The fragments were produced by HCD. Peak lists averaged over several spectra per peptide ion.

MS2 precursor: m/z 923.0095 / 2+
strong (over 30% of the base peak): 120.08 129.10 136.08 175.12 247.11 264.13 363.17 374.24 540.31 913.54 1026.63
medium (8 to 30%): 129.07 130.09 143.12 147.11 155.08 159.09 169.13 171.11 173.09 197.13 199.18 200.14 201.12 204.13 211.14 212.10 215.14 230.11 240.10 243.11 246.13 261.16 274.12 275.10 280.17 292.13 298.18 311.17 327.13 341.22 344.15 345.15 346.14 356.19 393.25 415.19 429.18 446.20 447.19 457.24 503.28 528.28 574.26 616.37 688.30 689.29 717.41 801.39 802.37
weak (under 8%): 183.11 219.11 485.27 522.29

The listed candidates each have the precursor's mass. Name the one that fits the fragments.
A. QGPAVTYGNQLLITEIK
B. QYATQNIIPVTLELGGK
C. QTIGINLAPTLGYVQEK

(B)

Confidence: firm
Matched peaks: 129.10 y1-H2O; 130.09 y1-NH3; 136.08 Imm-Y; 143.12 internal LG-CO; 147.11 y1; 155.08 internal AT-H2O; 169.13 internal PV-CO; 171.11 internal LG; 173.09 internal AT; 183.11 internal VT-H2O; 197.13 internal PV; 201.12 internal VT; 204.13 y2; 211.14 internal IP; 212.10 internal TQ-H2O; 215.14 internal TL; 230.11 internal TQ; 243.11 internal QN; 261.16 y3; 264.13 a2; 274.12 b2-H2O; 275.10 b2-NH3; 280.17 internal PVT-H2O; 292.13 b2; 298.18 internal PVT; 341.22 internal NII; 344.15 internal TQN; 345.15 b3-H2O; 346.14 b3-NH3; 356.19 internal QNI; 363.17 b3; 374.24 y4; 415.19 internal ATQN; 446.20 b4-H2O; 447.19 b4-NH3; 457.24 internal TQNI; 485.27 y5-H2O; 503.28 y5; 540.31 internal PVTLE; 574.26 b5-H2O; 616.37 y6; 688.30 b6-H2O; 689.29 b6-NH3; 717.41 y7; 801.39 b7-H2O; 802.37 b7-NH3; 913.54 y9; 1026.63 y10